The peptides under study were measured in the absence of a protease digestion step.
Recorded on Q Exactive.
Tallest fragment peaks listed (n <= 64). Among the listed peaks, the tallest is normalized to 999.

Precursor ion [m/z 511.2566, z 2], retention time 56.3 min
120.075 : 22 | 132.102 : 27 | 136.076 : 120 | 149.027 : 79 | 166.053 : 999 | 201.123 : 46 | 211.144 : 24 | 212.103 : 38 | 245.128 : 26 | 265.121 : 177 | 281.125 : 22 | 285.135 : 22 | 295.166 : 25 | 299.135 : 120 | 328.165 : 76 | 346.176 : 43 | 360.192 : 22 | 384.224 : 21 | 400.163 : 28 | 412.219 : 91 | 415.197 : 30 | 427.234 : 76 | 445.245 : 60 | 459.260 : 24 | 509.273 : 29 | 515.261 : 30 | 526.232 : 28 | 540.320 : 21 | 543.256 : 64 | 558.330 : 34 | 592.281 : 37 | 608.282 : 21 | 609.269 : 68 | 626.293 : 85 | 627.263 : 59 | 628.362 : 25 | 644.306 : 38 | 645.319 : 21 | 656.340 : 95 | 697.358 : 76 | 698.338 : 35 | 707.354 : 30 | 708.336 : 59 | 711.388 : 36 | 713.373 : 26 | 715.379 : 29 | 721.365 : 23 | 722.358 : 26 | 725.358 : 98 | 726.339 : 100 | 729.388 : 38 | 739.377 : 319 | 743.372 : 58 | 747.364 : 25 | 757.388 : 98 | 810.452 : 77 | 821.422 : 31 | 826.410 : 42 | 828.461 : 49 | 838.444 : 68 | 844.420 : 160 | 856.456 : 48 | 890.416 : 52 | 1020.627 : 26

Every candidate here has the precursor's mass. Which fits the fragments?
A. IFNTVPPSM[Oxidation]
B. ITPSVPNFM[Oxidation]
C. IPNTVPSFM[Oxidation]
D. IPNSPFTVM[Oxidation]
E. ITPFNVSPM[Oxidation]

D fits best. b and y ions matched: 2 for A, 2 for B, 3 for C, 8 for D and 3 for E.

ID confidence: 0.99
Fragment matches:
166.053 → y1
265.121 → y2
211.144 → b2
412.219 → b4
509.273 → b5
656.340 → b6
757.388 → b7
856.456 → b8
201.123 → y2-CH4SO
592.281 → y5-H2O
747.364 → y7-CH4SO
844.420 → y8-CH4SO
890.416 → y8-H2O
739.377 → b7-H2O
838.444 → b8-H2O
384.224 → a4
729.388 → a7
828.461 → a8
212.103 → int. PN
245.128 → int. PF
281.125 → int. PNS-H2O
299.135 → int. PNS
328.165 → int. PFT-H2O
346.176 → int. PFT
445.245 → int. PFTV
543.256 → int. PNSPF
644.306 → int. PNSPFT